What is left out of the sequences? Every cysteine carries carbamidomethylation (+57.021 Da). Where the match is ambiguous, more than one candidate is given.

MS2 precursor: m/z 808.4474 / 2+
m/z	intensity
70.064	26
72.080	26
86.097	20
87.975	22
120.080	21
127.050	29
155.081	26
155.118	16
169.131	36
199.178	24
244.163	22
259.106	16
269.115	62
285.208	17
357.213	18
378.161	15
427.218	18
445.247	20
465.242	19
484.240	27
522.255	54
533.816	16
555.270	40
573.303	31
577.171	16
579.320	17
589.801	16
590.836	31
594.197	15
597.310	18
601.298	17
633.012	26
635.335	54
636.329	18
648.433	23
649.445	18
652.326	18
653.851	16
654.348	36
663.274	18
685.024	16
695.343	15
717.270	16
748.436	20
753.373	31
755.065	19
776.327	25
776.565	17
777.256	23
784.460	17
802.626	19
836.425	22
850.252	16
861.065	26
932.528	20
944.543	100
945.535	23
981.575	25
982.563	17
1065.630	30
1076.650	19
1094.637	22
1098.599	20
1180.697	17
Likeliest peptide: SIGVDTVPVLIGPVSY (confidence 90%)
Elemental formula: C75H122N16O23
Calculated monoisotopic mass: 1614.8869 Da
Precursor mass error: -4.1 ppm
Intensity explained: 35%
Bond coverage: 7 of 15
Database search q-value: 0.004
Protein match: 5-methyltetrahydropteroyltriglutamate--homocysteine S-methyltransferase (L484_003436, W9RLB1)
Neutral mass: 1614.880 Da
Termini: one end was not made by the enzyme
Residues whose order the peaks leave open: S1-V4, D5-V7, P8-V9, P13-V14, S15-Y16
Interpreted peaks: 70.064 (P immonium), 72.080 (V immonium), 86.097 (L/I immonium), 269.115 (y2), 357.213 (b4), 465.242 (y4), 522.255 (y5), 555.270 (b6-H2O), 635.335 (y6), 654.348 (b7-H2O), 748.436 (y7), 944.543 (y9), 981.575 (b10), 1076.650 (b11-H2O), 1094.637 (b11)

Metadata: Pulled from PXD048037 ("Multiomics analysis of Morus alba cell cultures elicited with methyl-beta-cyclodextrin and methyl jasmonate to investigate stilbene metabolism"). Derived from Morus alba. The sample: material: suspension culture cells; extract: total protein, phenol extraction, tryptic digest; time: 24 h. Peptides were produced with trypsin as the protease. Peptides were fragmented with CID and the spectra were recorded on 6550 iFunnel Q-TOF LC/MS.